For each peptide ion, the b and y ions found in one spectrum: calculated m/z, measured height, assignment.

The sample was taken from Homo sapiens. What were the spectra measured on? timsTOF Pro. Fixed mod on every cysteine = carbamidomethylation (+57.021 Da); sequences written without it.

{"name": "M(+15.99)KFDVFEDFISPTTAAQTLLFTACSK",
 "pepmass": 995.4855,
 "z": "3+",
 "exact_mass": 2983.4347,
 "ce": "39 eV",
 "mz": [394.18, 465.21, 566.26, 713.33, 784.37, 826.41, 913.41, 939.50, 972.96, 1028.44, 1040.54, 1136.56, 1168.60, 1175.51, 1288.59, 1609.83],
 "intensity": [56, 39, 56, 71, 36, 64, 30, 100, 41, 46, 48, 51, 20, 26, 32, 58],
 "assignment": ["y3", "y4", "y5", "y6", "b6", "y7", "b7", "y8", "b17^2", "b8", "y9", "b20^2", "y10", "b9", "b10", "y15"]}

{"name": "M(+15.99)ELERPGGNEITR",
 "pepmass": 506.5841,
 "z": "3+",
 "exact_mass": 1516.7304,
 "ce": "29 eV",
 "mz": [389.25, 390.17, 500.27, 518.29, 564.79, 621.33, 685.85, 746.38, 843.43, 886.41],
 "intensity": [38, 65, 65, 75, 96, 96, 59, 100, 43, 49],
 "assignment": ["y3", "b3", "y9^2", "y4", "y10^2", "y11^2", "y12^2", "y7", "y8", "b8"]}

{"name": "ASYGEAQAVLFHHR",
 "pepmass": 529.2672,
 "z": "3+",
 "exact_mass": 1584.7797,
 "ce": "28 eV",
 "mz": [312.18, 449.24, 508.20, 539.80, 579.24, 596.31, 632.83, 709.39, 714.36, 808.46, 879.49, 1007.55, 1078.59],
 "intensity": [20, 86, 37, 97, 6, 65, 100, 47, 77, 90, 79, 97, 59],
 "assignment": ["y2", "y3", "b5", "y9^2", "b6", "y4", "y11^2", "y5", "y12^2", "y6", "y7", "y8", "y9"]}

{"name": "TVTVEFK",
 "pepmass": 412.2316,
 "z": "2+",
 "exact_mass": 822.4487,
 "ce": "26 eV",
 "mz": [294.18, 423.22, 522.29, 623.34, 722.41],
 "intensity": [75, 57, 69, 100, 52],
 "assignment": ["y2", "y3", "y4", "y5", "y6"]}

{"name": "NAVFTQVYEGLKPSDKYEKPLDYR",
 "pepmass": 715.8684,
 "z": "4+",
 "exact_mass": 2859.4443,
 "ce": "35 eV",
 "mz": [285.16, 338.18, 396.22, 533.27, 606.32, 661.33, 663.35, 707.35, 755.88, 760.40, 791.44, 819.93, 904.98, 920.48, 969.50, 970.99, 1051.03, 1083.55, 1100.57, 1164.60, 1211.64],
 "intensity": [77, 77, 60, 45, 14, 45, 65, 87, 97, 6, 82, 53, 66, 100, 44, 73, 96, 38, 76, 45, 35],
 "assignment": ["b3", "y2", "y6^2", "b5", "y9^2", "b6", "y5", "y11^2", "y12^2", "b7", "y6", "y13^2", "y15^2", "y7", "y16^2", "b17^2", "y17^2", "y8", "y18^2", "y19^2", "y9"]}

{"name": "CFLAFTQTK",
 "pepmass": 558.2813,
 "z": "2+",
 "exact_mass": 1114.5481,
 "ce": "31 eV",
 "mz": [308.11, 376.22, 421.19, 477.27, 492.23, 624.34, 695.37, 808.46, 955.52, 969.45],
 "intensity": [67, 33, 52, 72, 65, 48, 54, 100, 41, 14],
 "assignment": ["b2", "y3", "b3", "y4", "b4", "y5", "y6", "y7", "y8", "b8"]}